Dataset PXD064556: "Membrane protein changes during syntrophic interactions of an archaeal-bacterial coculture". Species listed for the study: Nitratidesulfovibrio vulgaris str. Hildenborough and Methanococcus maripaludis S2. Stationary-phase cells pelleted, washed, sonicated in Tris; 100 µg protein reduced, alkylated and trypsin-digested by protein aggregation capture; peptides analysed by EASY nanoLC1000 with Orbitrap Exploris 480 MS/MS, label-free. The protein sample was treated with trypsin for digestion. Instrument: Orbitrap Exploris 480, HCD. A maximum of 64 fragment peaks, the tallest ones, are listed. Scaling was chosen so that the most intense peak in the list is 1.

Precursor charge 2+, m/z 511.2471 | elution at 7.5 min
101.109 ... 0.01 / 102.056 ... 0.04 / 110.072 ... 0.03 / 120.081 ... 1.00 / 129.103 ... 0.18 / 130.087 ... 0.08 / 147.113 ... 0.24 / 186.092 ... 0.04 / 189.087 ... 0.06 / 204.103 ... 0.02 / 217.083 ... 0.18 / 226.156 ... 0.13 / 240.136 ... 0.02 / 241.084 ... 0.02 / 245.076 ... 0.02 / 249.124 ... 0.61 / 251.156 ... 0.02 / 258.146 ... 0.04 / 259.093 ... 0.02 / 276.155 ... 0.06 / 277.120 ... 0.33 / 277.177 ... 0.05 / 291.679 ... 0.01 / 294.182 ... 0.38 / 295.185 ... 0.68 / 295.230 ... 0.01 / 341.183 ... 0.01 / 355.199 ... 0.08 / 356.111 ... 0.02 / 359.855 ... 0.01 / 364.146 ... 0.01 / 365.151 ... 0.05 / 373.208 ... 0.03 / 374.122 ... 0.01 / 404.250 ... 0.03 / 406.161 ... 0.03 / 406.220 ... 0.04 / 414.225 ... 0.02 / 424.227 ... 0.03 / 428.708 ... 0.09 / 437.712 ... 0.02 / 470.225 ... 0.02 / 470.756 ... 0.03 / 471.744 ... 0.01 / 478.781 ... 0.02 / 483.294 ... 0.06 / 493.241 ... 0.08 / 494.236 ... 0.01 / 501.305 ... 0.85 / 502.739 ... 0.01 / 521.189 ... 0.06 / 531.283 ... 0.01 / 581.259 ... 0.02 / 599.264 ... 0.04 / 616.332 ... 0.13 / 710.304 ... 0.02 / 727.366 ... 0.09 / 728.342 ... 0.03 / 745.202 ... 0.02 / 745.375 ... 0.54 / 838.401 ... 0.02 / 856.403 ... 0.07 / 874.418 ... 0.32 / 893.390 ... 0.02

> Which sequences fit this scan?
FEEDPKEK - almost certain

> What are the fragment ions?
147.113 (y1), 276.155 (y2), 404.250 (y3), 501.305 (y4), 251.156 (y4++), 616.332 (y5), 745.375 (y6), 874.418 (y7), 437.712 (y7++), 277.120 (b2), 406.161 (b3), 521.189 (b4), 129.103 (y1-H2O), 130.087 (y1-NH3), 258.146 (y2-H2O), 483.294 (y4-H2O), 727.366 (y6-H2O), 728.342 (y6-NH3), 856.403 (y7-H2O), 428.708 (y7-H2O++), 249.124 (a2), 217.083 (ED-CO internal), 226.156 (PK internal), 241.084 (EE-H2O internal), 245.076 (ED internal), 259.093 (EE internal), 341.183 (DPK internal), 355.199 (PKE internal), 356.111 (EED-H2O internal), 374.122 (EED internal), 470.225 (EDPK internal), 101.109 (immonium K), 102.056 (immonium E), 120.081 (immonium F)

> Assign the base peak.
The ion immonium F gives the peak at m/z 120.081; it corresponds to the immonium ion of phenylalanine.

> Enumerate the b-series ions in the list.
b2, b3 and b4.

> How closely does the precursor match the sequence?
The m/z calculates to 511.2455, so the error is +3.2 ppm.

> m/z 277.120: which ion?
Peak at m/z 277.120, assigned b2: the first 2 residues (FE), charge 1+.